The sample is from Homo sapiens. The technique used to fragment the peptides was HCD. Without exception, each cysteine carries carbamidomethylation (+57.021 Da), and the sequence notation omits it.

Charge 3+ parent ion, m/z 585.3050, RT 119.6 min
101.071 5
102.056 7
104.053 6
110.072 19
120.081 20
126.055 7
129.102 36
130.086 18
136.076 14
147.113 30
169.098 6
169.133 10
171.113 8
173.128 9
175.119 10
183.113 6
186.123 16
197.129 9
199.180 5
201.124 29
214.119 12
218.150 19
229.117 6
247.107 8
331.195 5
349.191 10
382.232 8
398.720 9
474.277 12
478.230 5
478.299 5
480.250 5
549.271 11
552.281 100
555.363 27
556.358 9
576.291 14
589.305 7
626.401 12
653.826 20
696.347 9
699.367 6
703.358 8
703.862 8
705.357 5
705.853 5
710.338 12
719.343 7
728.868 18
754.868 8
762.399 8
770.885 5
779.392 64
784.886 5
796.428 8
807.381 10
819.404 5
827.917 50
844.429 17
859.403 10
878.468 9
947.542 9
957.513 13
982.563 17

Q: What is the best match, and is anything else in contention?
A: VPTKRPTDYFAEMAK, probability 99%

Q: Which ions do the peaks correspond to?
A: 552.281 (y(14)^3), 779.392 (y(13)^2), 827.917 (y(14)^2), 129.102 (y(1)-H2O), 147.113 (y(1)), 201.124 (y(2)-NH3), 120.081 (imm(F)), 218.150 (y(2)), 130.086 (y(1)-NH3), 728.868 (y(12)^2), 136.076 (imm(Y)), 549.271 (y(5)), 349.191 (y(3)), 169.133 (a(2)), 859.403 (y(7)), 197.129 (b(2)), 696.347 (y(6)), 878.468 (b(8)-NH3), 703.862 (b(12)^2+i), 703.358 (b(12)^2), 102.056 (imm(E)), 104.053 (imm(M)), 478.230 (y(4)), 819.404 (y(14)-NH3^2), 770.885 (y(13)-NH3^2)